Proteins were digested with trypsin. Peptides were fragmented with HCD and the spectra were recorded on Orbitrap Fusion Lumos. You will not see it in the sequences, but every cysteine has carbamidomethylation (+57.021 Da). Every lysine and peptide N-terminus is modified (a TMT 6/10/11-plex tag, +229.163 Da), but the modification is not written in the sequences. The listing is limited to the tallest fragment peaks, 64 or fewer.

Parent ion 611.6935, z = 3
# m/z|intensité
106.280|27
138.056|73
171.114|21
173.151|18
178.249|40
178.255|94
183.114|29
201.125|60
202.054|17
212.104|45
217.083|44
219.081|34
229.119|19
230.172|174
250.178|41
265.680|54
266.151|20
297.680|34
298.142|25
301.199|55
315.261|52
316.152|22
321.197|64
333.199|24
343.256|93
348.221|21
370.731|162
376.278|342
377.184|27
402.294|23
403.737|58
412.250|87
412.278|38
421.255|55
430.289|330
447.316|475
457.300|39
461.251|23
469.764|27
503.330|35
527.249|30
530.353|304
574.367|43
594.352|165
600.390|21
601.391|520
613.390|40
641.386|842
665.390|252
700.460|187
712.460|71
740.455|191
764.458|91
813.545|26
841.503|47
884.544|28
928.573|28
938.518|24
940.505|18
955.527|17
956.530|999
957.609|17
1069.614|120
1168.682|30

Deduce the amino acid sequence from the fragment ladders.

The precursor sits at m/z 611.6935 with charge 3+, so the neutral mass is 1832.059 Da.

From a start of water plus a proton (19.018), the y ions read from the C-terminal end:
y1 376.278: +357.260 = K(+229.16)
y2 447.316: +71.038 = A
y3 594.352: +147.036 = M(+15.99)
y4 665.390: +71.038 = A
y5 764.458: +99.068 = V
Step from the final y ion to the whole peptide (MH+): 1068.61 = an unresolved gap

b series, N-terminal residue first, counted from a proton (1.007):
b1 343.256: +342.249 = L/I with the terminal +229.16
b2 430.289: +87.033 = S
b4 641.386: +211.097 = a gap consistent with N + P
b5 740.455: +99.069 = V
b6 841.503: +101.048 = T
b7 956.530: +115.027 = D
b8 1069.614: +113.084 = L/I
b9 1168.682: +99.068 = V

Putting the steps together: LS<211.097>VTDLVAM[Oxidation]AK. This is not a full sequence. L is written for L/I.

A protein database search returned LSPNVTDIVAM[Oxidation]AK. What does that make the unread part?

- PN: calculated 211.096, observed 211.097
The whole peptide comes to 1832.048 Da, against 1832.059 measured.

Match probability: 99%
Matched peaks:
| m/z | ion |
|---|---|
| 376.278 | y1+ |
| 447.316 | y2+ |
| 594.352 | y3+ |
| 297.680 | y3++ |
| 665.390 | y4+ |
| 333.199 | y4++ |
| 764.458 | y5+ |
| 343.256 | b1+ |
| 430.289 | b2+ |
| 641.386 | b4+ |
| 740.455 | b5+ |
| 841.503 | b6+ |
| 956.530 | b7+ |
| 1069.614 | b8+ |
| 1168.682 | b9+ |
| 530.353 | y3-CH4SO+ |
| 265.680 | y3-CH4SO++ |
| 601.391 | y4-CH4SO+ |
| 301.199 | y4-CH4SO++ |
| 700.460 | y5-CH4SO+ |
| 813.545 | y6-CH4SO+ |
| 928.573 | y7-CH4SO+ |
| 412.278 | b2-H2O+ |
| 938.518 | b7-H2O+ |
| 315.261 | a1+ |
| 402.294 | a2+ |
| 613.390 | a4+ |
| 712.460 | a5+ |
| 171.114 | internal VA |
| 183.114 | internal VT-H2O |
| 201.125 | internal VT |
| 212.104 | internal PN |
| 217.083 | internal TD |
| 219.081 | internal AM[Oxidation] |
| 229.119 | internal DI |
| 298.142 | internal VTD-H2O |
| 316.152 | internal VTD |
| 527.249 | internal PNVTD |
| 230.172 | intact tag |